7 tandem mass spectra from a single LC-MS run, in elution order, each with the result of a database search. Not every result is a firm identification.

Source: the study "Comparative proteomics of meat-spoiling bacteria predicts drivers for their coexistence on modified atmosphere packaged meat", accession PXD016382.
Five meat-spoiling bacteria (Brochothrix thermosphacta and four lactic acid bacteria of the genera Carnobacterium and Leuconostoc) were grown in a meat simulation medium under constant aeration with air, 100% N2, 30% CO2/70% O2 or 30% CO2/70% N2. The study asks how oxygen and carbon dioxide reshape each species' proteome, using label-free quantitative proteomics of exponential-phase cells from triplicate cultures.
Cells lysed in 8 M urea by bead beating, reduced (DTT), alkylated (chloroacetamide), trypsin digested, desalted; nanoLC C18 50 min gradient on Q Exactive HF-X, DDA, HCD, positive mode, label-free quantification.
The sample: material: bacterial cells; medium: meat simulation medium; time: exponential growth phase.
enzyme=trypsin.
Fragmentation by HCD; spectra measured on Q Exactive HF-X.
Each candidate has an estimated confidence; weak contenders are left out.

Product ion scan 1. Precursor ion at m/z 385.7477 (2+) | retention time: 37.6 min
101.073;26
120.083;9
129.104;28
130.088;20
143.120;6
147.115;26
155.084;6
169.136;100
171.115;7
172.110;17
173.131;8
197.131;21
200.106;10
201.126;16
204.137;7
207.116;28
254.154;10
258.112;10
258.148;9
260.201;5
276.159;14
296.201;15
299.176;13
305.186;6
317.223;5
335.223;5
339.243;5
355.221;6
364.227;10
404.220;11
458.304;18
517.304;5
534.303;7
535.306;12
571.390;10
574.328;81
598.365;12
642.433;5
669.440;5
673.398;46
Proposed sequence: TVT(-h2o)GLGLK
Estimated probability: 35%
Assigned peaks: y1 +K = 147.115; y2 +L = 260.201; y3 +G = 317.223; y7 = 669.440; y7²⁺ = 335.223; b2 +TV = 201.126; y1-H2O = 129.104; y1-NH3 = 130.088; a2 = 173.131

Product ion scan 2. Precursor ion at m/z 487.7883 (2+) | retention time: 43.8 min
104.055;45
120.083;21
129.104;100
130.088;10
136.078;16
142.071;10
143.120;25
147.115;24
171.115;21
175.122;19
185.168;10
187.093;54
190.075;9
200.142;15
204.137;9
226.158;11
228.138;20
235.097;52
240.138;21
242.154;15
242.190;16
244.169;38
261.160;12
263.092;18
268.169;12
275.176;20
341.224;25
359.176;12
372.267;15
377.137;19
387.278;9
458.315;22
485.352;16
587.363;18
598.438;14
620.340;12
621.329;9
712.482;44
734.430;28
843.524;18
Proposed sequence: MMNLLKPK
Estimated probability: 99%
Assigned peaks: y1 +K = 147.115; y2 +P = 244.169; y3 +K = 372.267; y4 +L = 485.352; y5 +L = 598.438; y6 +N = 712.482; y7 +M = 843.524; b2 +MM = 263.092; b3 +N = 377.137; y1-H2O = 129.104; y1-NH3 = 130.088; y2-H2O = 226.158; a2 = 235.097; int(NLL) = 341.224; imm M = 104.055

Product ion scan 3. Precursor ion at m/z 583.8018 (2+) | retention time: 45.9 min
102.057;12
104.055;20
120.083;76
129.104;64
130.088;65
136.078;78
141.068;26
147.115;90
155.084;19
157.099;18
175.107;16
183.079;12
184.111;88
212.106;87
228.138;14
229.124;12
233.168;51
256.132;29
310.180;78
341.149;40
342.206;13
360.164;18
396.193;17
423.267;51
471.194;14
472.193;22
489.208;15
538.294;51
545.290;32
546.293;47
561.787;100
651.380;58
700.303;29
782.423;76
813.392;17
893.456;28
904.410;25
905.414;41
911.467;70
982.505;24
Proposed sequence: TT(-h2o)AEMIDLYK
Estimated probability: 55%
Not ruled out: T(-h2o)TAEMIDLYK, 30%
The fragments leave the site open.
Assigned peaks, assuming the first: y1 +K = 147.115; y2 +Y = 310.180; y3 +L = 423.267; y4 +D = 538.294; y5 +I = 651.380; y6 +M = 782.423; y7 +E = 911.467; y8 +A = 982.505; b3 +TT(-h2o)A = 256.132; y1-H2O = 129.104; y1-NH3 = 130.088; y7-H2O = 893.456; a2 = 157.099; a3 = 228.138; int(T(-h2o)A) = 155.084; int(IDL) = 342.206; int(MID) = 360.164; int(EMID) = 489.208; imm E = 102.057; imm M = 104.055; imm Y = 136.078

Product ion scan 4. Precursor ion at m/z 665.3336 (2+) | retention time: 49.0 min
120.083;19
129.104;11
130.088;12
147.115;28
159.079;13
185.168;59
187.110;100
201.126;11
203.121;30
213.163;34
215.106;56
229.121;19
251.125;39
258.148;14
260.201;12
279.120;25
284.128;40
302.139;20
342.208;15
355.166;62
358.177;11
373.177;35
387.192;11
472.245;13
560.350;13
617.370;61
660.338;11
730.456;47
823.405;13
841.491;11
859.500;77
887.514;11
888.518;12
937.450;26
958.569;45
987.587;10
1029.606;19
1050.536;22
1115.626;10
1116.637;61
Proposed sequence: FMINYDEIQR selected as M+1
Estimated probability: 80%
Assigned peaks: y5 = 660.338; y6 +Y = 823.405; y7 +N = 937.450; y8 +I = 1050.536; b2 +FM = 279.120; a2 = 251.125; imm F = 120.083

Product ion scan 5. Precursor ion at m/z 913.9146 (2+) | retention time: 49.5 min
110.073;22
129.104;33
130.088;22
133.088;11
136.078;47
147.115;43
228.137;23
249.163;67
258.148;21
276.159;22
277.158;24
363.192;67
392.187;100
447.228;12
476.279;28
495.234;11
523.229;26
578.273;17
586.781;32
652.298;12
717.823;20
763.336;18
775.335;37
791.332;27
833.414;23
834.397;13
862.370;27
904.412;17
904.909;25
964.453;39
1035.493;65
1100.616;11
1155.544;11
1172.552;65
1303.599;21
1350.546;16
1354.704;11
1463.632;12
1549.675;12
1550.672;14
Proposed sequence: YIDMMHAMNNELSEK selected as M+1
Estimated probability: 99%
Assigned peaks: y1 +K = 147.115; y2 +E = 276.159; y3 +S = 363.192; y4 +L = 476.279; y7 +NNE = 833.414; y8 +M = 964.453; y9 +A = 1035.493; y10 +H = 1172.552; y10²⁺ = 586.781; y11 +M = 1303.599; y11²⁺ = 652.298; y12²⁺ +M = 717.823; y13 +D = 1549.675; y13²⁺ = 775.335; b2 +YI = 277.158; b3 +D = 392.187; b4 +M = 523.229; b6 +MH = 791.332; b7 +A = 862.370; b11 = 1350.546; b12 +L = 1463.632; b13 +S = 1550.672; y1-H2O = 129.104; y1-NH3 = 130.088; y2-H2O = 258.148; y10-NH3²⁺ = 578.273; a2 = 249.163; a4 = 495.234; a6 = 763.336; precursor-H2O²⁺ = 904.412; imm H = 110.073; imm Y = 136.078; precursor-H2O²⁺+i = 904.909

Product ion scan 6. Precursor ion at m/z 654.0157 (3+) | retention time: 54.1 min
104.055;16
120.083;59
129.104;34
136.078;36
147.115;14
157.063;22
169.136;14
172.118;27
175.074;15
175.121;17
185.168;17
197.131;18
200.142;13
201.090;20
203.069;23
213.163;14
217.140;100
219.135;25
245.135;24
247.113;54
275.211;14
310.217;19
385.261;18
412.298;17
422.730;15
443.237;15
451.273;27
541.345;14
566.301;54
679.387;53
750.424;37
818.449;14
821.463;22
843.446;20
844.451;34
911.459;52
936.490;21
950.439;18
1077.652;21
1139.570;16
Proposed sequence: KALVETN(-nh3)GDIDAAIDYLR
Estimated probability: 70%
Assigned peaks: y1 +R = 175.121; y3 +YL = 451.273; y4 +D = 566.301; y5 +I = 679.387; y6 +A = 750.424; y7 +A = 821.463; y8 +D = 936.490; b2 +KA = 200.142; b4 +LV = 412.298; b5 +E = 541.345; b9 = 911.459; b11 +ID = 1139.570; imm Y = 136.078

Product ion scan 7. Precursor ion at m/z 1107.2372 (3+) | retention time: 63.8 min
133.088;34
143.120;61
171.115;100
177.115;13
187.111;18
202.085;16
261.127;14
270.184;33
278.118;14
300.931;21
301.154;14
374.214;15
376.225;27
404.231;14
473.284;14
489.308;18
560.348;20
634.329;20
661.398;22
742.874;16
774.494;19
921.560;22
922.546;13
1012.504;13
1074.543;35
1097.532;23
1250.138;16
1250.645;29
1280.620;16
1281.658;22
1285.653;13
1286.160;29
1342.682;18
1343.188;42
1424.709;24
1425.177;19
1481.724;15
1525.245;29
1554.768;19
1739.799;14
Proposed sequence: AVVSNYNANNDYLLHDYTSELFLTALTQK selected as M+2
Estimated probability: 30%
Not ruled out: AVVSNYN(deam)ANNDYLLHDYTSELFLTALTQK selected as M+1, 30%; AVVSNYNANN(deam)DYLLHDYTSELFLTALTQK selected as M+1, 10%; AVVSNYNAN(deam)NDYLLHDYTSELFLTALTQK selected as M+1, 10%
The extra dalton could be deamidation or an isotope peak.
Assigned peaks, assuming the first: y3 +TQK = 376.225; y4 +L = 489.308; y5 +A = 560.348; y6 +T = 661.398; y8 +FL = 921.560; y21²⁺ = 1250.138; y22²⁺ +A = 1285.653; y23²⁺ +N = 1342.682; b2 +AV = 171.115; b3 +V = 270.184; b6 +SNY = 634.329; a2 = 143.120; int(VSN) = 301.154; y21²⁺+i = 1250.645; y22²⁺+i = 1286.160; y23²⁺+i = 1343.188